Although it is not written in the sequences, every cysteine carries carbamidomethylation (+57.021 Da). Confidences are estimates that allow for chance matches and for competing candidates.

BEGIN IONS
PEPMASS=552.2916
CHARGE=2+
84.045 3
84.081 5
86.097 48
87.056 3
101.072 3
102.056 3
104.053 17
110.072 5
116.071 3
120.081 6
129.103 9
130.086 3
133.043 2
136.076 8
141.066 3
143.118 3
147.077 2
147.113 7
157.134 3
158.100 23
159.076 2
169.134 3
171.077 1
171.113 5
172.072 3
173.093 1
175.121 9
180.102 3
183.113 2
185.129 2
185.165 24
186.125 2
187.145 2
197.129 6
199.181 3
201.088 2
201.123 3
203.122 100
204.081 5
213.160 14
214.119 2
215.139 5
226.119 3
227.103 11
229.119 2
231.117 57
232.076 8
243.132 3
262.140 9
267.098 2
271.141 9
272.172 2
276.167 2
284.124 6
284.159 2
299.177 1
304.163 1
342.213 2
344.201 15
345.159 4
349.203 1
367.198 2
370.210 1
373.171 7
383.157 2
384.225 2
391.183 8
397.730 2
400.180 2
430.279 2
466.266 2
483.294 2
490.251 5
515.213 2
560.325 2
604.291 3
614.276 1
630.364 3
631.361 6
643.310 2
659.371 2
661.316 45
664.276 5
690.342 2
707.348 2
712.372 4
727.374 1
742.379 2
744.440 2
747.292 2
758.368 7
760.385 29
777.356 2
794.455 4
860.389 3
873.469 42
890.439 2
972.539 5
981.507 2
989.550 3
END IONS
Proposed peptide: MVLVGNVEDK 0.99
Chemical formula: C47H82N12O16S
Theoretical neutral mass: 1102.5692 Da
Share of listed intensity explained: 68%
Bonds covered: 9 of 9
Protein: ribose-phosphate diphosphokinase (SMACR_00772, A0A8S8ZZX8)
Location: 209-218
Species: Sordaria macrospora
Precursor neutral mass: 1102.569 Da
Fragment matches:
immonium E-H2O 84.045
immonium K-NH3 84.081
immonium L/I 86.097
immonium N 87.056
immonium E 102.056
immonium M 104.053
y1-H2O 129.103
y1-NH3 130.086
y1 147.113
internal GN 172.072
internal VL-CO 185.165
internal NV-CO 186.125
internal VE-CO 201.123
a2 203.122
internal VL 213.160
internal NV 214.119
internal VE 229.119
b2 231.117
y2 262.140
internal VGN 271.141
b3 344.201
internal VGNV 370.210
y3-H2O 373.171
internal LVGN 384.225
y3 391.183
y4 490.251
y5 604.291
y6-H2O 643.310
y6 661.316
y7-H2O 742.379
y7 760.385
y8 873.469
y9 972.539

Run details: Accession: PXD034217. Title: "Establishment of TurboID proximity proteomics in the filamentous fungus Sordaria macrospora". The material is from Sordaria macrospora. Experimental condition: material: mycelium; medium: Sordaria Westergaard's medium with 50 nM biotin and 40 mg/L arginine; time: 4 days growth; treatment: biotin boost 10 µM, 30 min; extract: biotin affinity purification (Strep-Tactin). Enzymatic digestion was performed using trypsin. Instrument used: Q Exactive HF. Where isotope peaks gave a fragment's charge, it was converted to its singly charged m/z.